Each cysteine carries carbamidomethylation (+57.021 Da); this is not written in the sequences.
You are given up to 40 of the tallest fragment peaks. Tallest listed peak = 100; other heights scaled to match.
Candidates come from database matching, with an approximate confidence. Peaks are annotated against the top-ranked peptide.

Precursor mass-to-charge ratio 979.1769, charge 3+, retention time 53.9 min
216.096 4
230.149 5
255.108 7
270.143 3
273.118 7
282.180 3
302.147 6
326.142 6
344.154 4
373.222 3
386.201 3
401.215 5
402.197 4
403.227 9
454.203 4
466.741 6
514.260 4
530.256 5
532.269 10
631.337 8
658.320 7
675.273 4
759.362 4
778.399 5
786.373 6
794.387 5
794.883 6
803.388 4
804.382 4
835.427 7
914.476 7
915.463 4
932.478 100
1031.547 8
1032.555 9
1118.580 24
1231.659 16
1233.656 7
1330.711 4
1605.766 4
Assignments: y9 = 932.478 | y11 = 1118.580 | y12 = 1231.659 | y5 = 532.269 | y10 isotope = 1032.555 | y4 = 403.227 | y10 = 1031.547 | y6 = 631.337 | b3-H2O = 255.108 | y8 = 835.427 | y9-H2O = 914.476 | int(PGFVEQ) = 658.320 | b3 = 273.118 | y9++ = 466.741 | b4-H2O = 326.142 | b17-NH3++ = 794.883 | int(PGF) = 302.147 | int(PGFVE) = 530.256 | b17-H2O++ = 794.387 | int(TK) = 230.149 | int(VPGF) = 401.215 | y7 = 778.399 | b16-NH3++ = 759.362 | b17++ = 803.388 | y9-NH3 = 915.463 | int(NT) = 216.096 | b17 = 1605.766 | b4 = 344.154 | b7-NH3 = 675.273 | y13 = 1330.711 | b5-H2O = 454.203 | y5-H2O = 514.260 | y4-NH3 = 386.201 | int(PAT) = 270.143
Best match: GNTAQGYTKPATLSSGAVISVPGFVEQGAK (probable)
Modifications: none | Formula: C129H207N35O43 | Theoretical neutral mass: 2934.5087 Da | Error: +0.1 ppm | Share of listed intensity explained: 92% | Bonds covered: 12 of 29 | Stretches of unproven order: G1-T3, Q5-A17, Q27-K30

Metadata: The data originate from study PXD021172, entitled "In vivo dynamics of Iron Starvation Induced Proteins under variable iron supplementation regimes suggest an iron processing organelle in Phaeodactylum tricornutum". The sample was sourced from Phaeodactylum tricornutum. Sample conditions: material: cells. enzyme=trypsin. Source instrument: Q Exactive Plus.